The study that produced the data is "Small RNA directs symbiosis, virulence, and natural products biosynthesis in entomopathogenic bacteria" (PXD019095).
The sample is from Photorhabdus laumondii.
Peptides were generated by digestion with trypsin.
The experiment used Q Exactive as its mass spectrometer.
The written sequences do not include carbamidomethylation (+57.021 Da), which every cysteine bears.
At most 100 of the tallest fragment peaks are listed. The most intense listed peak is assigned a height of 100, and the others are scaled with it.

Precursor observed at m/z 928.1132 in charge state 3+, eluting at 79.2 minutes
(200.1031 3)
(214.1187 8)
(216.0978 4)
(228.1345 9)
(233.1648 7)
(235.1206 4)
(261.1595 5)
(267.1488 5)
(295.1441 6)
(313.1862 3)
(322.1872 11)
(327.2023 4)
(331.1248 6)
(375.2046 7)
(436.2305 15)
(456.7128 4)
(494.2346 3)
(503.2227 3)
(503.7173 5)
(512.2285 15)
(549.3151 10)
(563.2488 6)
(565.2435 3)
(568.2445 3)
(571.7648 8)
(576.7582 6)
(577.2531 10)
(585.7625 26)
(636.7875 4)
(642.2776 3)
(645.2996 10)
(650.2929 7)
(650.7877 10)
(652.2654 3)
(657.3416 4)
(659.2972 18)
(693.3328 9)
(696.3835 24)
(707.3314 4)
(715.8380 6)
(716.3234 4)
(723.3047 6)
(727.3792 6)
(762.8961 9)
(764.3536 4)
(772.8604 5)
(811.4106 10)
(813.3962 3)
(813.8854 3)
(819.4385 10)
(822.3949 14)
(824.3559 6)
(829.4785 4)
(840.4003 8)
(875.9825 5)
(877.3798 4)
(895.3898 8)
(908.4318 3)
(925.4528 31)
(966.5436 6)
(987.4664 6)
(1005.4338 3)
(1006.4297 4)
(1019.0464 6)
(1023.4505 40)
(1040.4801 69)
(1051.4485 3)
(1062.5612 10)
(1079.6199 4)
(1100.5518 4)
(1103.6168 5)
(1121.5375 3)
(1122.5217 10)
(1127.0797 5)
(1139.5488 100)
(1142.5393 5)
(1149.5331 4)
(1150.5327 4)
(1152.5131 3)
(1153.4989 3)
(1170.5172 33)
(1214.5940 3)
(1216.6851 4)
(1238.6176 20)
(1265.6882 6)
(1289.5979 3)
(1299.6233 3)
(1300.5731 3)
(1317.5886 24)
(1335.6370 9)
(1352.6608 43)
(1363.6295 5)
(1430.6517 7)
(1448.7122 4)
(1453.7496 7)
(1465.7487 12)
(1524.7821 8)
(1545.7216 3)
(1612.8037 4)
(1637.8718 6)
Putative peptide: TNDPHSATAQFFINVVDNDFLNFR 99%
PTMs: none
Error: +1.1 ppm
Bonds covered: 19 of 23
Measured neutral mass: 2781.318 Da
Residues whose order the peaks leave open: T1-N2, P4-S6, F23-R24
Peak labels: {"y9": 1139.5488, "y8": 1040.4801, "y11": 1352.6608, "b10": 1023.4505, "b11": 1170.5172, "y7": 925.4528, "b11(2+)": 585.7625, "b12": 1317.5886, "y5": 696.3835, "y10": 1238.6176, "b12(2+)": 659.2972, "y3": 436.2305, "b10(2+)": 512.2285, "b15(2+)": 822.3949, "y12": 1465.7487, "y2": 322.1872, "y4": 549.3151, "y6": 811.4106, "b11-NH3(2+)": 577.2531, "b12-NH3(2+)": 650.7877, "y9-NH3": 1122.5217, "y11-NH3": 1335.6370, "IN internal": 228.1345, "b9": 895.3898, "NV internal": 214.1187, "b12-H2O(2+)": 650.2929, "FIN internal": 375.2046, "FI-CO internal": 233.1648, "b3": 331.1248, "b8": 824.3559, "FF internal": 295.1441, "b7": 723.3047, "b13(2+)": 715.8380, "b11-H2O(2+)": 576.7582, "b14(2+)": 772.8604, "FF-CO internal": 267.1488, "b10-NH3(2+)": 503.7173, "FI internal": 261.1595, "b2": 216.0978, "y19-H2O(2+)": 1100.5518, "b14-NH3(2+)": 764.3536, "b10-NH3": 1006.4297, "PH internal": 235.1206, "y13": 1612.8037, "b13-NH3(2+)": 707.3314, "b9-H2O": 877.3798, "INV internal": 327.2023, "y12-NH3": 1448.7122, "b10-H2O(2+)": 503.2227, "y9-H2O": 1121.5375, "b6": 652.2654, "b11-H2O": 1152.5131, "b11-NH3": 1153.4989, "AQFF internal": 494.2346, "a12": 1289.5979, "y7-NH3": 908.4318, "b15-H2O(2+)": 813.3962, "b15-NH3(2+)": 813.8854, "NVV internal": 313.1862, "AQ internal": 200.1031, "b10-H2O": 1005.4338}
Probable co-eluting peptide: VSTDEESGQTIIAGMGELHLDVLVDR/3 at m/z 928.80, with y7 829.4785, y8 966.5436, y9 1079.6199, y11 1265.6882, y13 1453.7496, y14 1524.7821, y15 1637.8718